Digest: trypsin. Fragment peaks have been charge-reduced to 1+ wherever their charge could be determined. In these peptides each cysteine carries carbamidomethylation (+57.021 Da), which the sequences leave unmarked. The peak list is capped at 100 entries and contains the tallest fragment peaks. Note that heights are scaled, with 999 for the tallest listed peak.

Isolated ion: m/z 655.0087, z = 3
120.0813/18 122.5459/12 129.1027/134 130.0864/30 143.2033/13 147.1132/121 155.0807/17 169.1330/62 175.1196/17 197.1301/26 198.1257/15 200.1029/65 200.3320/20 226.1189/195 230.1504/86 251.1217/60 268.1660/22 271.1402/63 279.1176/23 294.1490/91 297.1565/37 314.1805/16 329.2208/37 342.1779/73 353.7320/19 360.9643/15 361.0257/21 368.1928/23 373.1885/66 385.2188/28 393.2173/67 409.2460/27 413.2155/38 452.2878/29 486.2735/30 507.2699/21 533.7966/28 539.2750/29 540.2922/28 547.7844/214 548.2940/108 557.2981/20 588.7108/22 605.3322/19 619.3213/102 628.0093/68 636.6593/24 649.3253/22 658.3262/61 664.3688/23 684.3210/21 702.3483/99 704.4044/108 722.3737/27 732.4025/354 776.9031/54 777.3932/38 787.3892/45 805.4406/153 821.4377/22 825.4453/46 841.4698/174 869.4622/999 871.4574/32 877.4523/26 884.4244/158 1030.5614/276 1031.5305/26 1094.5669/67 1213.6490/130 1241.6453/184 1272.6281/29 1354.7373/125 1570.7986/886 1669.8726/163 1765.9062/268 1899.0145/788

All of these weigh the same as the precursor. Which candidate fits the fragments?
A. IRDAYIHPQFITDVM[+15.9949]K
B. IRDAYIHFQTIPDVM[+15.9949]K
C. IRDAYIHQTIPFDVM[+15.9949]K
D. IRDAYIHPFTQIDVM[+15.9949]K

Best fit: A
The counts of b and y ions that match are 14 for A, 11 for B, 11 for C and 12 for D.

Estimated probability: 99%
Peak annotations: 869.4622 (b7); 1570.7986 (b13); 732.4025 (b6); 1030.5614 (y9-CH4SO); 547.7844 (b9++); 226.1189 (int. PQ); 1241.6453 (b10); 841.4698 (a7); 1669.8726 (b14); 805.4406 (y7-CH4SO); 129.1027 (y1-H2O); 1213.6490 (a10); 1354.7373 (b11); 147.1132 (y1); 704.4044 (a6); 619.3213 (b5); 702.3483 (int. PQFITD); 294.1490 (y2); 230.1504 (y2-CH4SO); 393.2173 (y3); 1094.5669 (b9); 373.1885 (int. PQF); 776.9031 (b13-H2O++); 777.3932 (b13-NH3++); 329.2208 (y3-CH4SO); 486.2735 (int. PQFI); 130.0864 (y1-NH3); 539.2750 (b9-NH3++); 385.2188 (b3); 722.3737 (y6); 368.1928 (b3-NH3); 649.3253 (parent-NH3+++); 120.0813 (immonium F); 198.1257 (int. PQ-CO)